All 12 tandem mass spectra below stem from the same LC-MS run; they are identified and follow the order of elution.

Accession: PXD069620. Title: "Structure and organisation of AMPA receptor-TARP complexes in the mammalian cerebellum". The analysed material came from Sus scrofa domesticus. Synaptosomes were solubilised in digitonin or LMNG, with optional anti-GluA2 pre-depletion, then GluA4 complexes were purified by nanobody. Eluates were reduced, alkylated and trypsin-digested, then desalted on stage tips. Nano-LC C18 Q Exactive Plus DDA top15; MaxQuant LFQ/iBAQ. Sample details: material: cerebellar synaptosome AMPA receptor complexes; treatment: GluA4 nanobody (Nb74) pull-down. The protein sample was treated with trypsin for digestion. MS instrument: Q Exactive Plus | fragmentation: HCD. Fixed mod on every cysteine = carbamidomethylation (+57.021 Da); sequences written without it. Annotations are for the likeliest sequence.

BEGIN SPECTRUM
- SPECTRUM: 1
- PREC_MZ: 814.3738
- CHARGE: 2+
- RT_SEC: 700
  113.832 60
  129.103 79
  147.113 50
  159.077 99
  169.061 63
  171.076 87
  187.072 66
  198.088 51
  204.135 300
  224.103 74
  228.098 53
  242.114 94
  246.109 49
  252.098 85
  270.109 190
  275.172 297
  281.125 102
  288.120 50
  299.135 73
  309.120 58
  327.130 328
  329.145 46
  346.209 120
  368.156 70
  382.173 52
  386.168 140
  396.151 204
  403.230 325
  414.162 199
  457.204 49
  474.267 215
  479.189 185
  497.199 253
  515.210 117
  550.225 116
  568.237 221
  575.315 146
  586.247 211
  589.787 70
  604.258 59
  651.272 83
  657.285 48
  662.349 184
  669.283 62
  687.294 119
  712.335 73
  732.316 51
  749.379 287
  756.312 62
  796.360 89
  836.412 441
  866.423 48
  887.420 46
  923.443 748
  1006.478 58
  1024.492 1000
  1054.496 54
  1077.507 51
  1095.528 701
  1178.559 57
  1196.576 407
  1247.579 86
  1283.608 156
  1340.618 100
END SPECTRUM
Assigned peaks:
147.113 y1 +K
204.135 y2 +G
275.172 y3 +A
346.209 y4 +A
403.230 y5 +G
866.423 y10
1054.496 y12 +TS
1196.576 y14 +AA
1283.608 y15 +S
1340.618 y16 +G
187.072 b2 +EG
288.120 b3 +T
129.103 y1-H2O
1178.559 y14-H2O
589.787 y14-H2O^2+
712.335 y17-H2O^2+
169.061 b2-H2O
270.109 b3-H2O
327.130 b4-H2O
414.162 b5-H2O
657.285 b8-H2O
159.077 a2
228.098 internal-TGS-H2O
246.109 internal-TGS
Interpretation: EGTGSAATSSSSTTGAAGK
Conf.: firm, 99%
Also possible: none found
Calculated mass: 1626.7333 Da; Bonds covered: 11 of 18; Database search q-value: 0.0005

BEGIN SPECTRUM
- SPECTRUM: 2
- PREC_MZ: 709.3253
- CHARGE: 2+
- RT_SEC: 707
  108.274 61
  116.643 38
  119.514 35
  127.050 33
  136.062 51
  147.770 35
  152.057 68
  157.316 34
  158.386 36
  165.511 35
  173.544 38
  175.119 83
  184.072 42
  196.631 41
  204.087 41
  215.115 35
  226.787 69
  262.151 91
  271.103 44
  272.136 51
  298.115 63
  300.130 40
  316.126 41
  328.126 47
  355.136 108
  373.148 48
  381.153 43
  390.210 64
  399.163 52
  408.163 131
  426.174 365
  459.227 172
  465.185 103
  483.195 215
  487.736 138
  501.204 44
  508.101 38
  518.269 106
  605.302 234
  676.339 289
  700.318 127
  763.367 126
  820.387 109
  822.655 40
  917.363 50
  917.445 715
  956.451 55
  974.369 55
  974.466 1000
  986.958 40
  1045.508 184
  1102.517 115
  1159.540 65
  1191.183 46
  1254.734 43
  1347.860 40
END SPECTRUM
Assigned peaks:
175.119 y1 +R
262.151 y2 +S
390.210 y4 +GA
518.269 y6 +GA
605.302 y7 +S
676.339 y8 +A
763.367 y9 +S
820.387 y10 +G
917.445 y11 +P
459.227 y11^2+
974.466 y12 +G
487.736 y12^2+
1045.508 y13 +A
1102.517 y14 +G
1159.540 y15 +G
316.126 b5
373.148 b6 +G
501.204 b8 +AG
956.451 y12-H2O
127.050 b2-H2O
184.072 b3-H2O
298.115 b5-H2O
355.136 b6-H2O
426.174 b7-H2O
483.195 b8-H2O
700.318 prec-H2O^2+
Interpretation: GSGGGGAGPGSASGAGASR
Conf.: firm, 99%
Also possible: none found
Calculated mass: 1416.6342 Da; Bonds covered: 13 of 18; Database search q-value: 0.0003

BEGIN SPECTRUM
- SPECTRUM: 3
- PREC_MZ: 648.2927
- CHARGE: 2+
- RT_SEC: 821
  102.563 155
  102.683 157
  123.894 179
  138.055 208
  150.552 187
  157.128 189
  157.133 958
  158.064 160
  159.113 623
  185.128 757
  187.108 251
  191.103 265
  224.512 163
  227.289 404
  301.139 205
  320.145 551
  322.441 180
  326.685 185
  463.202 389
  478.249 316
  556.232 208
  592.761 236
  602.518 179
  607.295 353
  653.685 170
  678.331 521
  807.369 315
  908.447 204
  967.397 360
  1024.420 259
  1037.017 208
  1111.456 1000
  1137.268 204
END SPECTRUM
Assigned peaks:
478.249 y4
607.295 y5 +E
678.331 y6 +A
807.369 y7 +E
967.397 y8 +C
1024.420 y9 +G
1111.456 y10 +S
556.232 y10^2+
185.128 b2 +LA
157.133 a2
Interpretation: LASGCEAETETK
Conf.: firm, 99%
Also possible: none found
Calculated mass: 1294.5711 Da; Bonds covered: 7 of 11; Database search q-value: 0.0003

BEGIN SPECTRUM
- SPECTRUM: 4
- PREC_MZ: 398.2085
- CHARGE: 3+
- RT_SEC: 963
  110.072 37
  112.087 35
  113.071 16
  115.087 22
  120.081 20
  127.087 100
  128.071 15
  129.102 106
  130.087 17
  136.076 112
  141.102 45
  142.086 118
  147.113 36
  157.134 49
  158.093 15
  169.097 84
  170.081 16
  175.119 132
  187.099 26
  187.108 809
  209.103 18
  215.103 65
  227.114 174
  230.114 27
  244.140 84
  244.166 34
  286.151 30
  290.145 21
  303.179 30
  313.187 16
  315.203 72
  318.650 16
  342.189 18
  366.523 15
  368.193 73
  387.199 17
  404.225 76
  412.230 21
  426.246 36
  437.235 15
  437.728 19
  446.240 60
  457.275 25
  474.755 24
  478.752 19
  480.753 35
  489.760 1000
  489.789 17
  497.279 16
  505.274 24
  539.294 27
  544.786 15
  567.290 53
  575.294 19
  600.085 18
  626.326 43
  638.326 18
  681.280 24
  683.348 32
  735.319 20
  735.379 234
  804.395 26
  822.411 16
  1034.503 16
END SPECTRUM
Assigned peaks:
175.119 y1 +R
303.179 y2 +Q
404.225 y3 +T
567.290 y4 +Y
638.326 y5 +A
735.379 y6 +P
368.193 y6^2+
446.240 y7^2+ +R
489.760 y8^2+ +S
539.294 y9^2+ +V
215.103 b2 +DV
626.326 b6
158.093 y1-NH3
286.151 y2-NH3
387.199 y3-NH3
437.235 y7-H2O^2+
437.728 y7-NH3^2+
480.753 y8-H2O^2+
187.108 a2
141.102 internal-PA-CO
169.097 internal-PA
230.114 internal-TQ
244.140 internal-SR
412.230 internal-SRPA
112.087 immonium R-NH3
136.076 immonium Y
Interpretation: DVSRPAYTQR
Conf.: firm, 99%
Also possible: none found
Calculated mass: 1191.5996 Da; Bonds covered: 9 of 9; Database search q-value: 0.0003

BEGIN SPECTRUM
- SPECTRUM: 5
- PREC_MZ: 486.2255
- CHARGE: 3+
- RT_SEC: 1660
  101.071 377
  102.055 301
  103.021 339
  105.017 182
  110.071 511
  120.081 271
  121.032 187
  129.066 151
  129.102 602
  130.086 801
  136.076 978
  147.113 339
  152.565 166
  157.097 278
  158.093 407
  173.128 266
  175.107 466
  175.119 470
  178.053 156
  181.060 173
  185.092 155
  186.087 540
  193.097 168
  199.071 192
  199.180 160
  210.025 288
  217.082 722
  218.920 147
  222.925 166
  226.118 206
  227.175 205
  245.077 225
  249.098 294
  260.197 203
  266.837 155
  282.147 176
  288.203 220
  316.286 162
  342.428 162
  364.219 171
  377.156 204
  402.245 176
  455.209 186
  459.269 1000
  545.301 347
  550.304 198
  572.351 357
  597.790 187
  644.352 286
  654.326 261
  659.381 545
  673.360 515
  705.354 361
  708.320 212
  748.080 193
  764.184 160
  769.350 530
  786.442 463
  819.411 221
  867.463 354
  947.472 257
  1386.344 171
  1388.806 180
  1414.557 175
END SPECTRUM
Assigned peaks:
175.119 y1 +R
288.203 y2 +L
402.245 y3 +N
459.269 y4 +G
572.351 y5 +L
659.381 y6 +S
819.411 y7 +C
947.472 y8 +Q
245.077 b2 +DE
158.093 y1-NH3
597.790 y10-H2O^2+
217.082 a2
101.071 immonium Q
102.055 immonium E
110.071 immonium H
Interpretation: DEQHQCSLGNLR
Conf.: firm, 99%
Also possible: none found
Calculated mass: 1455.6525 Da; Bonds covered: 9 of 11; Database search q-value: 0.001

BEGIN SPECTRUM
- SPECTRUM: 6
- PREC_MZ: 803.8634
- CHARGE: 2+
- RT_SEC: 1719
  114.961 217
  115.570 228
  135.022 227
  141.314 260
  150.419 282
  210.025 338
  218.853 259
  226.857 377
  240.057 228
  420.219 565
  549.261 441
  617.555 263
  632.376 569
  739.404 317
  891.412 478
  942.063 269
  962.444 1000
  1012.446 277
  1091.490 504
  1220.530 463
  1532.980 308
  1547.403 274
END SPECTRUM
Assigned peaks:
420.219 y4
549.261 y5 +E
891.412 y8 +ENV
962.444 y9 +A
1091.490 y10 +E
1220.530 y11 +E
Interpretation: LSGEEEAENVEGTSR
Conf.: good, 90%
Also possible: none found
Calculated mass: 1605.7118 Da; Bonds covered: 6 of 14; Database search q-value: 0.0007

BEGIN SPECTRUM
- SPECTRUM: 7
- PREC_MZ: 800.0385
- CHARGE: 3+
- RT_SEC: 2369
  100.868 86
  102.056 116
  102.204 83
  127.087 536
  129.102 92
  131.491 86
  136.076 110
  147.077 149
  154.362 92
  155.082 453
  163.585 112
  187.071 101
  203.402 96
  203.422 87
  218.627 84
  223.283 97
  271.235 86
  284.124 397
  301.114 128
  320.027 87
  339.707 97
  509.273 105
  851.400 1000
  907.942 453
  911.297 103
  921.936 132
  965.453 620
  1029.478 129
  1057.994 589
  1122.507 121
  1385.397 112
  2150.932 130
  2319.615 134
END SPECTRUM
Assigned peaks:
851.400 y14^2+
907.942 y15^2+ +L
965.453 y16^2+ +D
1029.478 y17^2+ +Q
1057.994 y18^2+ +G
1122.507 y19^2+ +E
155.082 b2 +GP
284.124 b3 +E
129.102 y1-H2O
127.087 a2
187.071 internal-EG
301.114 internal-GQD
102.056 immonium E
Interpretation: GPEGQDLPEVETREDEEQNVK
Conf.: good, 90%
Also possible: none found
Calculated mass: 2397.0932 Da; Bonds covered: 6 of 20; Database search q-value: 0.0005

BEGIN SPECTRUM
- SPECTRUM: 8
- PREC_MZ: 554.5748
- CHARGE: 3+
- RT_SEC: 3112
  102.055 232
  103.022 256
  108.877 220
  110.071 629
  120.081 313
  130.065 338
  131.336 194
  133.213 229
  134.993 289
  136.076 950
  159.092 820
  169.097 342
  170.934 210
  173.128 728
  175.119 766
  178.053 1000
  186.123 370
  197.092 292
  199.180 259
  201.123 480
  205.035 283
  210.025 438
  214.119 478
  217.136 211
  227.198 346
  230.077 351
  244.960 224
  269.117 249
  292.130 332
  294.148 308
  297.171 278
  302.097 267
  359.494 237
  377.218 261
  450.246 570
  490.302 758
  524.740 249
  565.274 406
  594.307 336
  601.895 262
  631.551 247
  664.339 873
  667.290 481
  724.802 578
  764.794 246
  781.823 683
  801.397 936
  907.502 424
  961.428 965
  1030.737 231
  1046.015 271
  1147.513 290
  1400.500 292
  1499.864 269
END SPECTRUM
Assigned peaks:
175.119 y1 +R
450.246 y3 +FQ
565.274 y4 +D
664.339 y5 +V
801.397 y6 +H
961.428 y7 +C
1147.513 y8 +W
667.290 y10^2+ +GE
724.802 y11^2+ +D
781.823 y12^2+ +N
214.119 b2 +VN
197.092 b2-NH3
186.123 a2
230.077 internal-ND
302.097 internal-DGE
102.055 immonium E
110.071 immonium H
120.081 immonium F
159.092 immonium W
Interpretation: VNDGEWCHVDFQR
Conf.: firm, 99%
Also possible: none found
Calculated mass: 1660.7052 Da; Bonds covered: 10 of 12; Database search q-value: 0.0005

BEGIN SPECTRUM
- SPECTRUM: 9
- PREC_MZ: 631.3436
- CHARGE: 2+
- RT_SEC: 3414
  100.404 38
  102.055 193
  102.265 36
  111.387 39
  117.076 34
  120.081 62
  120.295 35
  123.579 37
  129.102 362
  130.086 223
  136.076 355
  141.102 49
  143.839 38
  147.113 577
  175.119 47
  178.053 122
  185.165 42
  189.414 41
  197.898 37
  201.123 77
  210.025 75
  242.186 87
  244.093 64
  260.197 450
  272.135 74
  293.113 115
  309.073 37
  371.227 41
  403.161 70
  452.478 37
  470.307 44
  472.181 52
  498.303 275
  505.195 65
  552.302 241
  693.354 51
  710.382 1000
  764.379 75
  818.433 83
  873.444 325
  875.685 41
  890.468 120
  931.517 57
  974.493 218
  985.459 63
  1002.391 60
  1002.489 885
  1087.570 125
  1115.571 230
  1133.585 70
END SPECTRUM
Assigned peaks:
147.113 y1 +K
260.197 y2 +L
552.302 y4 +YE
764.379 y6 +PD
272.135 b2 +RD
498.303 b4 +IL
710.382 b6 +PD
873.444 b7 +Y
1002.489 b8 +E
1115.571 b9 +L
129.102 y1-H2O
130.086 y1-NH3
242.186 y2-H2O
371.227 y3-H2O
1087.570 y9-H2O
693.354 b6-NH3
985.459 b8-NH3
470.307 a4
974.493 a8
293.113 internal-YE
505.195 internal-PDYE
102.055 immonium E
136.076 immonium Y
Interpretation: RDILPDYELK
Conf.: firm, 99%
Also possible: none found
Calculated mass: 1260.6714 Da; Bonds covered: 6 of 9; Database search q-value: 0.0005

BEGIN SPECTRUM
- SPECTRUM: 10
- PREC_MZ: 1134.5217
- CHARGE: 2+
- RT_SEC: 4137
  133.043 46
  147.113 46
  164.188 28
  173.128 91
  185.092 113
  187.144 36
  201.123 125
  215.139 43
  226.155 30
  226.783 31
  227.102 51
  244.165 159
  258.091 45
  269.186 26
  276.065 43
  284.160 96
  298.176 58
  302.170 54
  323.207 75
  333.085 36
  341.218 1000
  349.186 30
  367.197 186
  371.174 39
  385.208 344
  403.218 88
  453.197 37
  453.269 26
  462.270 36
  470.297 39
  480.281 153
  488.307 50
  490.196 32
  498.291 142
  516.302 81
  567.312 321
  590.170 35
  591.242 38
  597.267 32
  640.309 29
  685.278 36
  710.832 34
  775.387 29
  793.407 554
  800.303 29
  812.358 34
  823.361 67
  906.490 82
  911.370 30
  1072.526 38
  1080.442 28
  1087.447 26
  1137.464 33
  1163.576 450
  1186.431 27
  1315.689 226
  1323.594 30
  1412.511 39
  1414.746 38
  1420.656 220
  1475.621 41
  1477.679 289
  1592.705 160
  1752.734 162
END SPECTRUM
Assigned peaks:
147.113 y1 +K
244.165 y2 +P
341.218 y3 +P
567.312 y5 +PE
793.407 y7 +PE
906.490 y8 +L
1163.576 y10 +PC
1323.594 y11 +C
1420.656 y12 +P
710.832 y12^2+
1477.679 y13 +G
1592.705 y14 +D
1752.734 y15 +C
201.123 b2 +SL
302.170 b3 +T
403.218 b4 +T
516.302 b5 +L
1475.621 b13
226.155 y2-H2O
323.207 y3-H2O
284.160 b3-H2O
385.208 b4-H2O
498.291 b5-H2O
1087.447 b10-H2O
173.128 a2
488.307 a5
187.144 internal-LT-CO
215.139 internal-LT
227.102 internal-PE
258.091 internal-PC
276.065 internal-CD
333.085 internal-CDG
371.174 internal-PCL
453.197 internal-PEPE
490.196 internal-TLCD
597.267 internal-PCLPE
133.043 immonium C(cam)
Interpretation: SLTTLCDGPCPCLPEPEPPK
Conf.: firm, 99%
Also possible: none found
Calculated mass: 2267.0272 Da; Bonds covered: 15 of 19; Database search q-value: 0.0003

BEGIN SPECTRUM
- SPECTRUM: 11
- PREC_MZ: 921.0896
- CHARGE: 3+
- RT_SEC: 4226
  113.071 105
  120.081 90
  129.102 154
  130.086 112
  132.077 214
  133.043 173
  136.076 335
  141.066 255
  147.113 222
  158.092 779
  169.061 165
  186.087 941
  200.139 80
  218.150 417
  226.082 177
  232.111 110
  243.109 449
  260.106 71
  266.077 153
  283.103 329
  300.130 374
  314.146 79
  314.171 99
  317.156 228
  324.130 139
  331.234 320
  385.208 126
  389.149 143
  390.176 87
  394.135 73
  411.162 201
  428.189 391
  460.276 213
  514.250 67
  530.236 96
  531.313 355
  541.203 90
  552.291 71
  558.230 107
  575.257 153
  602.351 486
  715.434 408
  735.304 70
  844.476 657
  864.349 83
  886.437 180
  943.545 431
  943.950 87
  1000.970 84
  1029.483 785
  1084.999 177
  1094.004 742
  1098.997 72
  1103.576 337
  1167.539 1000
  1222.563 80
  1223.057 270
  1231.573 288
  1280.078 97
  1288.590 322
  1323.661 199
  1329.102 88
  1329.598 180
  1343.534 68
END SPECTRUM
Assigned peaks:
147.113 y1 +K
218.150 y2 +A
331.234 y3 +I
460.276 y4 +E
531.313 y5 +A
602.351 y6 +A
715.434 y7 +L
844.476 y8 +E
943.545 y9 +V
1103.576 y10 +C
552.291 y10^2+
1323.661 y12 +GY
886.437 y15^2+ +RYE
943.950 y16^2+ +D
1000.970 y17^2+ +N
1029.483 y18^2+ +G
1094.004 y19^2+ +E
1167.539 y20^2+ +F
1231.573 y21^2+ +Q
1288.590 y22^2+ +N
186.087 b2 +NA
300.130 b3 +N
428.189 b4 +Q
575.257 b5 +F
129.102 y1-H2O
130.086 y1-NH3
200.139 y2-H2O
1084.999 y19-H2O^2+
1222.563 y21-H2O^2+
1223.057 y21-NH3^2+
1280.078 y22-NH3^2+
169.061 b2-NH3
283.103 b3-NH3
411.162 b4-NH3
558.230 b5-NH3
158.092 a2
232.111 internal-CV-CO
243.109 internal-NQ
260.106 internal-CV
314.146 internal-ANQ
314.171 internal-ELA
385.208 internal-ELAA
389.149 internal-CVE
390.176 internal-NQF
120.081 immonium F
133.043 immonium C(cam)
136.076 immonium Y
Interpretation: NANQFEGNDRYEGYCVELAAEIAK
Conf.: firm, 99%
Also possible: none found
Calculated mass: 2760.2450 Da; Bonds covered: 19 of 23; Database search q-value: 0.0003

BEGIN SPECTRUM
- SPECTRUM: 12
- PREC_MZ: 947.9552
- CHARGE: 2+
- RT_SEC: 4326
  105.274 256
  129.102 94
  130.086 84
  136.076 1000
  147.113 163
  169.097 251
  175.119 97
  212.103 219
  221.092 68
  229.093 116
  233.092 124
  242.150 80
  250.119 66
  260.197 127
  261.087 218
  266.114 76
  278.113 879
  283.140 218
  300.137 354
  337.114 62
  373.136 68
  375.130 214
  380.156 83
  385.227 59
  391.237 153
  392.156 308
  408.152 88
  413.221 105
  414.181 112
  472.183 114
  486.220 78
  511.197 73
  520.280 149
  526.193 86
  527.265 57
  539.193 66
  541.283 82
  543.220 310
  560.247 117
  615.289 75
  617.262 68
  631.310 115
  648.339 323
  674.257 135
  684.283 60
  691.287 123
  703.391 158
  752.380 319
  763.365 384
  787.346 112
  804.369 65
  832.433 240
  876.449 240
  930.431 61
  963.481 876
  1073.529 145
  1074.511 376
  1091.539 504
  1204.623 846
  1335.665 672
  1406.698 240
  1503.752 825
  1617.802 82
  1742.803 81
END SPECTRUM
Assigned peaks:
147.113 y1 +K
260.197 y2 +L
391.237 y3 +M
520.280 y4 +E
648.339 y5 +Q
763.365 y6 +D
876.449 y7 +I
963.481 y8 +S
1091.539 y9 +Q
1204.623 y10 +L
1335.665 y11 +M
1406.698 y12 +A
1503.752 y13 +P
752.380 y13^2+
1617.802 y14 +N
278.113 b2 +YN
392.156 b3 +N
560.247 b5 +PA
691.287 b6 +M
804.369 b7 +L
129.102 y1-H2O
130.086 y1-NH3
631.310 y5-NH3
1073.529 y9-H2O
1074.511 y9-NH3
261.087 b2-NH3
375.130 b3-NH3
472.183 b4-NH3
543.220 b5-NH3
674.257 b6-NH3
787.346 b7-NH3
250.119 a2
169.097 internal-PA
212.103 internal-NP
229.093 internal-NN
242.150 internal-LQ
283.140 internal-NPA
300.137 internal-PAM
373.136 internal-DQE
413.221 internal-PAML
414.181 internal-NPAM
486.220 internal-IDQE
541.283 internal-PAMLQ
136.076 immonium Y
Interpretation: YNNPAMLQSIDQEMLK
Conf.: firm, 99%
Also possible: none found
Calculated mass: 1893.8965 Da; Bonds covered: 14 of 15; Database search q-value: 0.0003